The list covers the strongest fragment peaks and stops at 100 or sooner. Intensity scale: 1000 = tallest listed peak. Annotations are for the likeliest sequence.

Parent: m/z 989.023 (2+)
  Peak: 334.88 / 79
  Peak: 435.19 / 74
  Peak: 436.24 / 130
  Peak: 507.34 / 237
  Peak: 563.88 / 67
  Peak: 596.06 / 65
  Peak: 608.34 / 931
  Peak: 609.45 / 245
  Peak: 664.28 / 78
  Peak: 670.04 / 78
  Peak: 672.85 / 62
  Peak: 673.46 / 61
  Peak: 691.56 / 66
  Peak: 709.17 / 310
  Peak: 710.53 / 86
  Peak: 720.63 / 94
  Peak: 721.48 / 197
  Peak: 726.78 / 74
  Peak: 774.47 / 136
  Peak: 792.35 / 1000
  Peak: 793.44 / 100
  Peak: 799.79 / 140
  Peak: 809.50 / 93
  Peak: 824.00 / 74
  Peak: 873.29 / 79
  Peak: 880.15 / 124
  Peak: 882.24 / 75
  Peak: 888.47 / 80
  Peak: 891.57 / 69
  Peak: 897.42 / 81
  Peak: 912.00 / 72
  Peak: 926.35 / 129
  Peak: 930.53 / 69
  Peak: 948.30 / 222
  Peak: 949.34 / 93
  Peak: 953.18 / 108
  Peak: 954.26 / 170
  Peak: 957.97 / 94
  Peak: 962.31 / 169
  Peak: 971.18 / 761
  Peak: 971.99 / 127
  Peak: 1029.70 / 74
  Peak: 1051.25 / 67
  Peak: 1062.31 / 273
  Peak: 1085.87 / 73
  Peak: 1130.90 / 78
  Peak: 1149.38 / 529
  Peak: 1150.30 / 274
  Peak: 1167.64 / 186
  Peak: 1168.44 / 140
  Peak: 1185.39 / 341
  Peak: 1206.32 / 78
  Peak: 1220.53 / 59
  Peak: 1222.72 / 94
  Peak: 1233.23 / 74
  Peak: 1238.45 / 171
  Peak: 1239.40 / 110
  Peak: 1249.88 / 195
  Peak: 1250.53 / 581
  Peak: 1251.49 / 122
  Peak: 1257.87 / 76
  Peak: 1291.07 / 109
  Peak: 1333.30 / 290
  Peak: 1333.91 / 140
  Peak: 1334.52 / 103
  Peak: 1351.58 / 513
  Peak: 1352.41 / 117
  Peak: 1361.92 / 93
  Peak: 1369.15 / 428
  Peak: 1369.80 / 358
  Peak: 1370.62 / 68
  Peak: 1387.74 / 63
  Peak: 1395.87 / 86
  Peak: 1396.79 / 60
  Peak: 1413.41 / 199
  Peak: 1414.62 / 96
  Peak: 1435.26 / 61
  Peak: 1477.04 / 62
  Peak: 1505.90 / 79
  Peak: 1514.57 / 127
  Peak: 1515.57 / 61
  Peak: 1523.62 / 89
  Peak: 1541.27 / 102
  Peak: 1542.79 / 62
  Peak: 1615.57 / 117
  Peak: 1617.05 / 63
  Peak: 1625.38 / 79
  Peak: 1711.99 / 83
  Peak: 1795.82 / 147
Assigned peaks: 334.88: y(3), 435.19: a(4), 436.24: y(4), 507.34: y(5), 608.34: y(6), 609.45: y(6) iso1, 709.17: b(6)-H2O, 721.48: y(7), 774.47: y(8)-H2O, 792.35: y(8), 793.44: y(8) iso1, 873.29: y(9)-H2O, 891.57: y(9), 897.42: b(8)-H2O, 930.53: y(10)-H2O, 948.30: y(10), 949.34: y(10) iso1, 1062.31: y(11), 1149.38: y(12), 1150.30: y(12) iso1, 1185.39: b(11), 1238.45: b(12)-H2O, 1239.40: b(12)-H2O iso1, 1250.53: y(13), 1251.49: y(13) iso1, 1351.58: b(13)-H2O, 1352.41: b(13)-H2O iso1, 1369.80: b(13), 1370.62: b(13) iso1, 1413.41: y(14), 1514.57: y(15), 1515.57: y(15) iso1, 1523.62: b(15)-H2O, 1615.57: y(16)
Rank 1: FTLTTYTSNGVAITATSTK
ID confidence: firm
Also possible: none close
Formula: C87H141N21O31
Theoretical neutral mass: 1976.0102 Da
Matched intensity: 56%
Bond coverage: 14 of 18
Measured neutral mass: 1976.031 Da

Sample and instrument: Sampled organism(s): Oryza sativa. Recorded for this sample: material: undifferentiated cultured cells; extract: tryptic digest; fraction: IEF fraction 5. The proteins underwent trypsin digestion. Analysis was carried out on LTQ Orbitrap. Fragment masses are of low resolution, good to about 0.5 m/z.